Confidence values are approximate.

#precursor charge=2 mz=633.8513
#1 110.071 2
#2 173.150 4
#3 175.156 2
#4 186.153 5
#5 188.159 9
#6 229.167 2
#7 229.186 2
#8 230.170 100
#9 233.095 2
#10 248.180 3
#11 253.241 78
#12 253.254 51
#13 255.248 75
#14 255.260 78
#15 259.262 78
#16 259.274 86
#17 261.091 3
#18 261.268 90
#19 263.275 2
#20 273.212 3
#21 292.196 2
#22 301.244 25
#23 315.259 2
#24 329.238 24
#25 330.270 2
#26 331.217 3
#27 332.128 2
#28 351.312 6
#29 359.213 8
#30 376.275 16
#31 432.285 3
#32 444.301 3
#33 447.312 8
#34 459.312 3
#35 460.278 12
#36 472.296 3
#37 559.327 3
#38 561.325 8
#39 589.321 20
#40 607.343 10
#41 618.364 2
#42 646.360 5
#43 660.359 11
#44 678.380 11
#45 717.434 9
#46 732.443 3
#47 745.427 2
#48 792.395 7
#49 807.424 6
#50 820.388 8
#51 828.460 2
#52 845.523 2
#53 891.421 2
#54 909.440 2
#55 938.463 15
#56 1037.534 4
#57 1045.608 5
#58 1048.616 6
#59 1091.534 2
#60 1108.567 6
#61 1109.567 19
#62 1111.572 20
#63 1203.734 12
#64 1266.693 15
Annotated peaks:
m/z 376.275: y1+ +K[TMT6plex]
m/z 447.312: y2+ +A
m/z 607.343: y3+ +C[Carbamidomethyl]
m/z 678.380: y4+ +A
m/z 807.424: y5+ +E
m/z 938.463: y6+ +M
m/z 329.238: b1+ +[TMT6plex]-V
m/z 460.278: b2+ +M
m/z 589.321: b3+ +E
m/z 660.359: b4+ +A
m/z 820.388: b5+ +C[Carbamidomethyl]
m/z 891.421: b6+ +A
m/z 301.244: a1+
m/z 432.285: a2+
m/z 561.325: a3+
m/z 792.395: a5+
m/z 1266.693: parent+
m/z 230.170: intact tag
Putative peptide: [TMT6plex]-VMEAC[Carbamidomethyl]AK[TMT6plex] 99%
Modifications: a TMT 6/10/11-plex tag on the N-terminus, carbamidomethylation on C5 and a TMT 6/10/11-plex tag on K7
Chemical formula: C48[13C]8H97N11[15N]2O15S2
Calculated monoisotopic mass: 1265.6878 Da
Mass error: +0.2 ppm
Explained intensity: 30%
Measured neutral mass: 1265.688 Da
Order not fixed by the main ion series: none

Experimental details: In terms of species, the sample is from Mytilus galloprovincialis. Sample details: material: oocytes; multiplexed conditions: seawater control, DMSO 1.5 M, ethylene glycol 1.5 M, each cryoprotectant with flash freezing or monitored slow freezing; fraction: 5. Proteins were subjected to digestion with trypsin. Instrument | LTQ Orbitrap Elite.